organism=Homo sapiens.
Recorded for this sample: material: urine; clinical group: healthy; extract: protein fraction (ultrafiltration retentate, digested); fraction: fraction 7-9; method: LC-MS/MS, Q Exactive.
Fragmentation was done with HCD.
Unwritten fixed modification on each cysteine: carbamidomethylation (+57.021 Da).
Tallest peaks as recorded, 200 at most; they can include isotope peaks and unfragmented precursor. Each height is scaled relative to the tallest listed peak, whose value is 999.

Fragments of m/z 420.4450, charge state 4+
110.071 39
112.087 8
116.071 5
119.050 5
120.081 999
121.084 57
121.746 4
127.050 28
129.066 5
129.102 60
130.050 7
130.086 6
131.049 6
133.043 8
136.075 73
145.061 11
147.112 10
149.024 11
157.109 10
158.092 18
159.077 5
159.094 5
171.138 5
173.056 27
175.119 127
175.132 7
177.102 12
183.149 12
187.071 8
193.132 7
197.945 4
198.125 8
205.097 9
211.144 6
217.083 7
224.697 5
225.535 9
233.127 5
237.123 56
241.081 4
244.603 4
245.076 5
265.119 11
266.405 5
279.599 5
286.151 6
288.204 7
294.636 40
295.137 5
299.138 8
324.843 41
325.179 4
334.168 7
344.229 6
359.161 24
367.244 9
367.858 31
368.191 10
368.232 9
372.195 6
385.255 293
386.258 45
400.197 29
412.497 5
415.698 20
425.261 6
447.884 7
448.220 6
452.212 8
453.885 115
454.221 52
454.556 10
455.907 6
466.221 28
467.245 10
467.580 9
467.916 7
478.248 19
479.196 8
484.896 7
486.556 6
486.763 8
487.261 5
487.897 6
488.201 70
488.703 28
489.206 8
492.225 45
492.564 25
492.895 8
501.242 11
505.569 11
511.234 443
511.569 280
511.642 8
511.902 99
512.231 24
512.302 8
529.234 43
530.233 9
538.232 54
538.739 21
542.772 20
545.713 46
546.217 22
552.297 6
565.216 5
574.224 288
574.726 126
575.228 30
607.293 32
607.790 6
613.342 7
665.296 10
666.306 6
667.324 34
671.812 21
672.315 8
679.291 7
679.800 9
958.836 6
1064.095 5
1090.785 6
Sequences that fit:
1) FGDEEERRCDPIR, probability 85%
Mods: only the fixed ones
Molecular formula: C68H107N23O25S
Mass error: -1.2 ppm
Bond coverage: 8 of 12
From protein: Frizzled-4 (FZD4, Q9ULV1)
Position in protein: 37-49
Taxon: Homo sapiens
Order taken from the database: R7-D10
Peak identities: 112.087 is imm. R-NH3, 120.081 is imm. F, 121.084 is imm. F isotope, 133.043 is imm. C(cam), 145.061 is internal GD-CO, 157.109 is y1-H2O, 158.092 is y1-NH3, 159.094 is y1-NH3 isotope, 173.056 is internal GD, 175.119 is y1, 177.102 is a2, 183.149 is internal PI-CO, 193.132 is y3 2+, 205.097 is b2, 211.144 is internal PI, 217.083 is internal DE-CO, 245.076 is internal DE, 286.151 is internal ER, 288.204 is y2, 324.843 is y7 3+, 325.179 is y7 3+ isotope, 367.244 is y3-H2O, 367.858 is y8 3+, 368.191 is y8 3+ isotope, 368.232 is y3-NH3, 385.255 is y3, 386.258 is y3 isotope, 400.197 is y6-NH3 2+, 453.885 is y10 3+, 454.221 is y10 3+ isotope, 454.556 is y10 3+ 2nd isotope, 478.248 is y7-NH3 2+, 486.763 is y7 2+, 487.261 is y7 2+ isotope, 492.225 is y11 3+, 492.564 is y11 3+ isotope, 492.895 is y11 3+ 2nd isotope, 511.234 is y12 3+, 511.569 is y12 3+ isotope, 511.902 is y12 3+ 2nd isotope, 542.772 is y8-NH3 2+, 607.293 is y9-NH3 2+, 607.790 is y9-NH3 2+ isotope, 671.812 is y10-NH3 2+, 672.315 is y10-NH3 2+ isotope